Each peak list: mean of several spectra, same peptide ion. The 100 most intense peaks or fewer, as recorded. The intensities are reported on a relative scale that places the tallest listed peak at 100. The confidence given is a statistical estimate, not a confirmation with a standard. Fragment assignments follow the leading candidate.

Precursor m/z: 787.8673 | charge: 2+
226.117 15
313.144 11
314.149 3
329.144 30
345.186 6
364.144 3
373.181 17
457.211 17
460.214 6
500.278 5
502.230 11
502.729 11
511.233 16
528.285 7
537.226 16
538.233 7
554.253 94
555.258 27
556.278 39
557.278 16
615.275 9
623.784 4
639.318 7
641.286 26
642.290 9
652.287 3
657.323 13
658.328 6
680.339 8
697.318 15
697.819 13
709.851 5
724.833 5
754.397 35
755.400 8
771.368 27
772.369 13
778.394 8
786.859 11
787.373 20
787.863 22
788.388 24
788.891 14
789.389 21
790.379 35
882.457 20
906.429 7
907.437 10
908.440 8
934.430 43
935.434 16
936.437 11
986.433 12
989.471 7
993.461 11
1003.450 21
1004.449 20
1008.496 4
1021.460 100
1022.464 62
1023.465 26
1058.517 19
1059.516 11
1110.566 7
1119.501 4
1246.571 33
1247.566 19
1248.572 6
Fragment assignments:
- int(PQ), 226.117
- int(SPQ), 313.144
- int(SPQ) 13C, 314.149
- y2, 329.144
- int(PQF), 373.181
- b4, 457.211
- int(SPQF), 460.214
- b9-H2O^2+, 502.230
- b9-H2O^2+ 13C, 502.729
- b9^2+, 511.233
- a5, 528.285
- y4-NH3, 537.226
- y4-NH3 13C, 538.233
- y4, 554.253
- y4 13C, 555.258
- b5, 556.278
- b5 13C, 557.278
- b11-NH3^2+, 615.275
- b11^2+, 623.784
- b6-H2O, 639.318
- y5, 641.286
- y5 13C, 642.290
- b6, 657.323
- b6 13C, 658.328
- b12^2+, 697.318
- b12^2+ 13C, 697.819
- b7, 771.368
- b7 13C, 772.369
- precursor^2+, 787.863
- a8, 906.429
- b8, 934.430
- b8 13C, 935.434
- b8 13C2, 936.437
- a9, 993.461
- b9-H2O, 1003.450
- b9-H2O 13C, 1004.449
- b9, 1021.460
- b9 13C, 1022.464
- b9 13C2, 1023.465
- b11, 1246.571
- b11 13C, 1247.566
- b11 13C2, 1248.572
Likeliest peptide: HTAFVTNYSPQFY
Probability correct: 99%
Molecular formula: C75H99N17O21
Calculated mass: 1573.7201 Da
Share of listed intensity explained: 74%
Backbone bonds with an ion: 8 of 12
Residues the ladder does not order: H1-F4, P10-Q11

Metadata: Species: Zea mays. MS2 fragmentation method: CID.